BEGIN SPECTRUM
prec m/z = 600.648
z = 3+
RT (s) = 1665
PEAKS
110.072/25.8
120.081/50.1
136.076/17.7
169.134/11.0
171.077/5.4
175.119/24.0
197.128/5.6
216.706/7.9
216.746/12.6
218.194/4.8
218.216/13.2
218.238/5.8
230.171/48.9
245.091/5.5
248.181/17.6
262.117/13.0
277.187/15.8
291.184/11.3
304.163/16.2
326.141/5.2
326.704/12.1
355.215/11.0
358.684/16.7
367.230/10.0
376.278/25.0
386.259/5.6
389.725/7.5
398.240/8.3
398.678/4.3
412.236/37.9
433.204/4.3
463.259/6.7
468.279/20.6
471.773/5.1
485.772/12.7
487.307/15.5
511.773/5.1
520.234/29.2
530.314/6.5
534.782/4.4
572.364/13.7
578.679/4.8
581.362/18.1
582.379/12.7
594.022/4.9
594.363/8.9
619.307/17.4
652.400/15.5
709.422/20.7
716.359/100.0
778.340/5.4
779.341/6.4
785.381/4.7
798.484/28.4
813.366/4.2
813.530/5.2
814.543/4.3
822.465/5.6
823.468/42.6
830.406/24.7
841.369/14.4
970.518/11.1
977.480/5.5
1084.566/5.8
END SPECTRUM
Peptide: (+229.16)-HTLAGNFNPVSEER - confident
Mods: a TMT 6/10/11-plex tag on the N-terminus; Formula: C75[13C]4H123N22[15N]O25; Calculated monoisotopic mass: 1798.9165 Da; Intensity explained: 65%; Bonds covered: 13 of 13; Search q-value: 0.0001; Neutral mass: 1798.922 Da; Stretches of unproven order: none
Annotated peaks: Imm-H (110.072), Imm-F (120.081), internal-PV-CO (169.134), y1 (175.119), internal-PV (197.128), intact tag (230.171), internal-NF (262.117), b3(2+) (291.184), y2 (304.163), b4(2+) (326.704), b5(2+) (355.215), y6(2+) (358.684), b1 (367.230), b6(2+) (412.236), y3 (433.204), b2 (468.279), b7(2+) (485.772), y4 (520.234), b3 (581.362), y5 (619.307), b4 (652.400), b5 (709.422), y6 (716.359), y7-NH3 (813.366), b6 (823.468), y7 (830.406), y8 (977.480), b8 (1084.566)

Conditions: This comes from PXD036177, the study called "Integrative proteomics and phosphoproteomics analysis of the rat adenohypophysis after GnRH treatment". organism=Rattus norvegicus. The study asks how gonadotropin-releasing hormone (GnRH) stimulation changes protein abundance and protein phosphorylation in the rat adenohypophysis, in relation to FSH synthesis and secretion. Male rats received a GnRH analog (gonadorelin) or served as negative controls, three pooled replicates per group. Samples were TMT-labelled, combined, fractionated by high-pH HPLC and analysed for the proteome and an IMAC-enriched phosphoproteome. Digestion enzyme: trypsin. Acquisition details: instrument Q Exactive HF, fragmentation HCD.